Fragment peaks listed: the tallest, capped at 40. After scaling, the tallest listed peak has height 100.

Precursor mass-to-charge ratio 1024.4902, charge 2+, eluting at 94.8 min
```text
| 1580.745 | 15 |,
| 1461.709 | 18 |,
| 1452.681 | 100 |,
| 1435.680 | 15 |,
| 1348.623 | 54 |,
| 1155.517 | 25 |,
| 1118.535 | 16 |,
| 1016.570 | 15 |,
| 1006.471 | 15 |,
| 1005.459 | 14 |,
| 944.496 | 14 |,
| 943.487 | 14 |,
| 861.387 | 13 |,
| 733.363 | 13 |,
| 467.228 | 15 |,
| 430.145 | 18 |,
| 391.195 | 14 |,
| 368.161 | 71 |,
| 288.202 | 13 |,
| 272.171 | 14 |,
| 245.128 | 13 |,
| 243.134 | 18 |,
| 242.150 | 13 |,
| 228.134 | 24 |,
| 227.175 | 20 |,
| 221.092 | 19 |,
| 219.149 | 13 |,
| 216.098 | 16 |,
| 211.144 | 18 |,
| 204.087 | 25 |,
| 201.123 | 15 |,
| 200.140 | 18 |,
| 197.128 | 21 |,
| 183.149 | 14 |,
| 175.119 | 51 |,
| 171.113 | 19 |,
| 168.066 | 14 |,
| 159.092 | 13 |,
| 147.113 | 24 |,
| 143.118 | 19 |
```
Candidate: ELESQISE(+14.02)LQEDLESER (0.40)
Precursor neutral mass: 2046.966 Da
Fragment matches: 175.119 (y1); 243.134 (b2); 391.195 (y3); 1005.459 (y8); 1006.471 (y8 isotope); 1118.535 (y9); 1348.623 (y11); 1461.709 (y12)

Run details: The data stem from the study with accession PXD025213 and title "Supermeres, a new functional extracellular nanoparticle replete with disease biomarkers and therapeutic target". The sample was prepared from Homo sapiens. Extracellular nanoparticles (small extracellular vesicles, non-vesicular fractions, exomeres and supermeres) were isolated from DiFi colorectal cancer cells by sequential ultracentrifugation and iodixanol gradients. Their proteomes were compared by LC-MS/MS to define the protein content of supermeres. For digestion, trypsin was used. The fragmentation method was HCD, and the measurements were made on Q Exactive Plus.